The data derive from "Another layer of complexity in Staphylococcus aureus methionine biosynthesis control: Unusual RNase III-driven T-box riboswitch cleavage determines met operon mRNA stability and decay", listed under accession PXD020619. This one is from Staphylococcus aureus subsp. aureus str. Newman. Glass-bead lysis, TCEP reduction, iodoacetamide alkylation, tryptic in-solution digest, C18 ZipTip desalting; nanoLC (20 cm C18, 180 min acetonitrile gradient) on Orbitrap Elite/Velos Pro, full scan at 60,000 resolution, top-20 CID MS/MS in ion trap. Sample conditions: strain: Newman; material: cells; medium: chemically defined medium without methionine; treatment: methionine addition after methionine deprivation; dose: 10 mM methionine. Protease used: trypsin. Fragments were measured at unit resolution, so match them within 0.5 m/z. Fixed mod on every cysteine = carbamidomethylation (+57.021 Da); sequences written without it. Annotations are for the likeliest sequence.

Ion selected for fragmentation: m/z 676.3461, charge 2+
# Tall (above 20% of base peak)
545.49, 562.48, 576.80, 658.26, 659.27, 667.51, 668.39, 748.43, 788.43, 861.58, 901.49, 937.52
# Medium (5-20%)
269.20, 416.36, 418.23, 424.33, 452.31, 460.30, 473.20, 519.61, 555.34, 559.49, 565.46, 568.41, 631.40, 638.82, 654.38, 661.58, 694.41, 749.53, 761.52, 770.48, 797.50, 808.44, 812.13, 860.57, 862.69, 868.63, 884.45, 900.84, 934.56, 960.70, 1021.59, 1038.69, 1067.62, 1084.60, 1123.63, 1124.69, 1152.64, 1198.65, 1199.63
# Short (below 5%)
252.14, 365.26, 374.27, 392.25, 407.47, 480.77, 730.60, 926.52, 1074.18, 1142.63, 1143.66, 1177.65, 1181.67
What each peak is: y4+ 418.23, y6+ +KD 661.58, y7+ +S 748.43, y8+ +L 861.58, y9+ +V 960.70, y9++ 480.77, y10+ +Y 1123.63, y10++ 562.48, b3+ +EVY 392.25, b8+ 934.56, b11+ +EGG 1177.65, y7-H2O+ 730.60, b3-H2O+ 374.27, b4-H2O+ 473.20, parent-H2O++ 667.51, y7+ isotope 749.53, y8+ isotope 862.69, y10+ isotope 1124.69
Rank 1: EVYVLSKDEGGR [high]
Modifications: none
Formula: C58H94N16O21
Source protein: Elongation factor Tu (tuf, A6QEK0)
Location: 308-319
Species: Staphylococcus aureus
Peptide ends: one end was not made by the enzyme
Stretches of unproven order: E1-V2, K7-D8, E9-G11